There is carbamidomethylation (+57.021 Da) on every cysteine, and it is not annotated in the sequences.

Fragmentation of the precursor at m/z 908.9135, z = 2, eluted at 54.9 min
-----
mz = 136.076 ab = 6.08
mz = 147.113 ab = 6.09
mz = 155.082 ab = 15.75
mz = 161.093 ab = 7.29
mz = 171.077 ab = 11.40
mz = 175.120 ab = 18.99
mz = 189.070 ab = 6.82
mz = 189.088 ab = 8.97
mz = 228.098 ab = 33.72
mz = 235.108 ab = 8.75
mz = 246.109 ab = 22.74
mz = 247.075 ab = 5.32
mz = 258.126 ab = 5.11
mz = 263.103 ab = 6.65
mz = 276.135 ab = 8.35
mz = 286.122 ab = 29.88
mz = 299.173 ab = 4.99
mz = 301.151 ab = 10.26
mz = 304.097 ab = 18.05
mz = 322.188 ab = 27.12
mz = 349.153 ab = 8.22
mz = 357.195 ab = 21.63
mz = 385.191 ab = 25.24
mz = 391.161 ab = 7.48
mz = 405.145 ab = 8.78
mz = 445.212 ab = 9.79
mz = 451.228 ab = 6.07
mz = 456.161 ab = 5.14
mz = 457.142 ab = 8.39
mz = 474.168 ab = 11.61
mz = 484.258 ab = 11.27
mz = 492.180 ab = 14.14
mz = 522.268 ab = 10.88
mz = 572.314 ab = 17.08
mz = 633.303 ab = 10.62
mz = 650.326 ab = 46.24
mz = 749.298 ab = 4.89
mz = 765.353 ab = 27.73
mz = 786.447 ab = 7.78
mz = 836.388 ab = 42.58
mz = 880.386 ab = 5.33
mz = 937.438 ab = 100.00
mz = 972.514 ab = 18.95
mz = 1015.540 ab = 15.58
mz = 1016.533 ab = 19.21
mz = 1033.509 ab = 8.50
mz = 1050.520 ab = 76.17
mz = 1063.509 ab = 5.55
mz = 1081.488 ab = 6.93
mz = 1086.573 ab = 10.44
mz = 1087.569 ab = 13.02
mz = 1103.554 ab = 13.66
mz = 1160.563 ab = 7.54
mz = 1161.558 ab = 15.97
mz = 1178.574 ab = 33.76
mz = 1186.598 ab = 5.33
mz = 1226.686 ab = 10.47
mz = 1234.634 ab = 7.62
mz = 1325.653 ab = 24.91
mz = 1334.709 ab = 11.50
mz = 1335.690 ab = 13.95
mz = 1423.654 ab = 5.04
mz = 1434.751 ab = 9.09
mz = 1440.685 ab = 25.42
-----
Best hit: STGMDFQLTADQAEFR
Assignment confidence: almost certain, 99%
Other candidates: none
Calculated mass: 1815.8098 Da
Precursor error: +1.5 ppm
Intensity explained: 66%
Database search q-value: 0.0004
Termini: one end was not made by the enzyme
Residues whose order the peaks leave open: S1-T2
Identified fragments: 161.093 (a2); 171.077 (b2-18); 175.120 (y1); 189.070 (internal GM); 189.088 (b2); 228.098 (b3-18); 235.108 (internal DF-28); 246.109 (b3); 247.075 (internal MD); 263.103 (internal DF); 276.135 (internal FQ); 304.097 (internal GMD); 322.188 (y2); 391.161 (internal DFQ); 405.145 (internal TGMD); 451.228 (y3); 474.168 (b5-18); 492.180 (b5); 522.268 (y4); 633.303 (y5-17); 650.326 (y5); 749.298 (b7-18); 765.353 (y6); 836.388 (y7); 880.386 (b8); 937.438 (y8); 1033.509 (y9-17); 1050.520 (y9); 1160.563 (y10-18); 1161.558 (y10-17); 1178.574 (y10); 1325.653 (y11); 1423.654 (y12-17); 1440.685 (y12)

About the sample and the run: Proteins were digested with trypsin. The peptide ions were fragmented by HCD.